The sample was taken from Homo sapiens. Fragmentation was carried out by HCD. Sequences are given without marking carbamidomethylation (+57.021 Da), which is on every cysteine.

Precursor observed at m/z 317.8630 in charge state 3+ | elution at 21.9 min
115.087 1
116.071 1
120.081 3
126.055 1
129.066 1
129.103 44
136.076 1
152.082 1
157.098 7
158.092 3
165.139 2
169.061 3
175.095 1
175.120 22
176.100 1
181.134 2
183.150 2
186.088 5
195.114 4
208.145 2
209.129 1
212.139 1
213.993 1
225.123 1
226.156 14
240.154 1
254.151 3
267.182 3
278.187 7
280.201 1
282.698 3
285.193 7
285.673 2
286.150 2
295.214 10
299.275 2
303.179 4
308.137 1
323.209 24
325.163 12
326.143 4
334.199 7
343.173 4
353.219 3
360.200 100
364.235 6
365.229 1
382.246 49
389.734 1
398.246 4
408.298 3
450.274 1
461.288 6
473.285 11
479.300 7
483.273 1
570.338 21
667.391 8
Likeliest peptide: GVKPPIGQR (secure, 99%)
Mods: none; Calculated mass: 950.5661 Da; Intensity explained: 82%; Observed mass: 950.567 Da
Matched peaks: 175.120 = y1 | 303.179 = y2 | 360.200 = y3 | 473.285 = y4 | 570.338 = y5 | 285.673 = y5²⁺ | 667.391 = y6 | 334.199 = y6²⁺ | 398.246 = y7²⁺ | 157.098 = b2 | 285.193 = b3 | 382.246 = b4 | 479.300 = b5 | 240.154 = b5²⁺ | 158.092 = y1-NH3 | 286.150 = y2-NH3 | 343.173 = y3-NH3 | 389.734 = y7-NH3²⁺ | 267.182 = b3-H2O | 364.235 = b4-H2O | 461.288 = b5-H2O | 129.103 = a2 | 186.088 = internal GQ | 195.114 = internal PP | 226.156 = internal KP | 323.209 = internal KPP